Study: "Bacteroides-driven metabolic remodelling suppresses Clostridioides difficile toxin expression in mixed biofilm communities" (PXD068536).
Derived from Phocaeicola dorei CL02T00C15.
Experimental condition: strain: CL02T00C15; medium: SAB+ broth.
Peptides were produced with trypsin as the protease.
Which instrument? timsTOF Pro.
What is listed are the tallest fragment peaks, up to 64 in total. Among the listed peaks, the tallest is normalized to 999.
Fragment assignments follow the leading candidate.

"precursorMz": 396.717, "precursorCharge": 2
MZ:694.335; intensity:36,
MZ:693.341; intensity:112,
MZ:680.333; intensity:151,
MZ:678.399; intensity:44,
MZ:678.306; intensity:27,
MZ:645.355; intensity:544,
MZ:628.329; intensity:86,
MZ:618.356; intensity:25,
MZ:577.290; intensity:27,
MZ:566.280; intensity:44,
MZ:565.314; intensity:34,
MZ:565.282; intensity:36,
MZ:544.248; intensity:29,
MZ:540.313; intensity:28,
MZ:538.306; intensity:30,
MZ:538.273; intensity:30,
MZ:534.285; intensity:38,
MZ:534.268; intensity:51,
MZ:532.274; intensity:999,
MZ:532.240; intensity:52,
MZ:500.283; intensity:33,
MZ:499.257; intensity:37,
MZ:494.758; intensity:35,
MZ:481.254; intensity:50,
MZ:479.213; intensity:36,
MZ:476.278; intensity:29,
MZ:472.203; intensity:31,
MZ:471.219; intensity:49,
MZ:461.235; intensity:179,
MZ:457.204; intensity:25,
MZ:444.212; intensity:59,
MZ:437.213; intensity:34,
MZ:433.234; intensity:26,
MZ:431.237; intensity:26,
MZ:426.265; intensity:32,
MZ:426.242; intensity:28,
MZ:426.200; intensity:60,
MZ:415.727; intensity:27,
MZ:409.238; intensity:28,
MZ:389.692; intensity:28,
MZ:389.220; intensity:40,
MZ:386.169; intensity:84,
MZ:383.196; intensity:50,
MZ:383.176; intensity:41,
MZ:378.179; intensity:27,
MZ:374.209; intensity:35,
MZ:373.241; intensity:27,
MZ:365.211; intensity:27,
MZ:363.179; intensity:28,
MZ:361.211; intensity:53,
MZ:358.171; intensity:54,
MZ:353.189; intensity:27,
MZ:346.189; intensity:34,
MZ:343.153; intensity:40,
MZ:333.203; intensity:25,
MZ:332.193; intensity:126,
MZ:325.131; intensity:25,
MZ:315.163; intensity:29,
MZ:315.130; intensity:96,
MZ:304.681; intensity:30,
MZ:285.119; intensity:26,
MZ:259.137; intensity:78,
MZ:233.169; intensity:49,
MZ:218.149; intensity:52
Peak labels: 218.149 -> y2 | 532.274 -> y5 | 645.355 -> y6 | 332.193 -> b3 | 461.235 -> b4 | 315.163 -> y3-NH3 | 444.212 -> y4-NH3 | 628.329 -> y6-NH3 | 233.169 -> a2 | 315.130 -> internal AEN
Putative peptide: FLAENAK
P(correct): 0.99
Modified residues: none
Chemical formula: C36H57N9O11
Intensity explained: 51%
Bonds covered: 5 of 6
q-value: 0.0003
Residues whose order the peaks leave open: A6-K7